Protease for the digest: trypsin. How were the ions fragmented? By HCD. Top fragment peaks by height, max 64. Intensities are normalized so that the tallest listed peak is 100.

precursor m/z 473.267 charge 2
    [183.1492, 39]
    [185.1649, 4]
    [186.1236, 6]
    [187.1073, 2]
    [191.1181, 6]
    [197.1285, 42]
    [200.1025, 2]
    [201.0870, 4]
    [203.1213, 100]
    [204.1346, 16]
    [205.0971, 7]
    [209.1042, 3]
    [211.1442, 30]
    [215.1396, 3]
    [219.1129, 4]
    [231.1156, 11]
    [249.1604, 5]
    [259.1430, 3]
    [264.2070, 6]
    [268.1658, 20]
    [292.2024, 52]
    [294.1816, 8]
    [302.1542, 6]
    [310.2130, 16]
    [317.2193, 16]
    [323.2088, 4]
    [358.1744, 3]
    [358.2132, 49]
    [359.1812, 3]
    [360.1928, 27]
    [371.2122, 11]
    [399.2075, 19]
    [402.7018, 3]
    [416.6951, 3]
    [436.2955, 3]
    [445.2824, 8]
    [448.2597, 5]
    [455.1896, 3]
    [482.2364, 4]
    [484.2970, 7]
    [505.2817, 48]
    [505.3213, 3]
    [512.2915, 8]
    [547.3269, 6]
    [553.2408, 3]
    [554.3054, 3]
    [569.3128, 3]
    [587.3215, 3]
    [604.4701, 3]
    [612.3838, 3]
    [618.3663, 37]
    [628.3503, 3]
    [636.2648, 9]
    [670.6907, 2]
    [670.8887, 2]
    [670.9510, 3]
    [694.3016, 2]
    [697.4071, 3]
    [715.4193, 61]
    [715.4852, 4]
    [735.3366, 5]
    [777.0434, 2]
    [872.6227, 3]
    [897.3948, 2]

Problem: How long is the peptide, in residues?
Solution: Length: 9 residues.

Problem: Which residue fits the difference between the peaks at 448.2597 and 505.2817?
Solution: With a residue mass of 57.0215, glycine (G) matches the gap of 57.0220.

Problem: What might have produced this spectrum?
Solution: MVPLGMLGK - 0.99

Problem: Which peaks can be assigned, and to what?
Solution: y2 (204.1346), y3 (317.2193), y4 (448.2597), y5 (505.2817), y6 (618.3663), y7 (715.4193), y7++ (358.2132), b2 (231.1156), y2-H2O (186.1236), y2-NH3 (187.1073), a2 (203.1213), internal-PL-CO (183.1492), internal-VP (197.1285), internal-PL (211.1442), internal-PLG (268.1658), internal-LGM (302.1542), internal-VPL (310.2130), internal-PLGM (399.2075), internal-PLGML (512.2915), internal-PLGMLG (569.3128)

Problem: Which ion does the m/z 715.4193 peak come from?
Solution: m/z: 715.4193 | Ion: y7 | Description: the last 7 residues (PLGMLGK), charge 1+

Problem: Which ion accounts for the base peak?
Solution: At m/z 203.1213: a2, corresponding to the first 2 residues (MV), charge 1+, minus CO.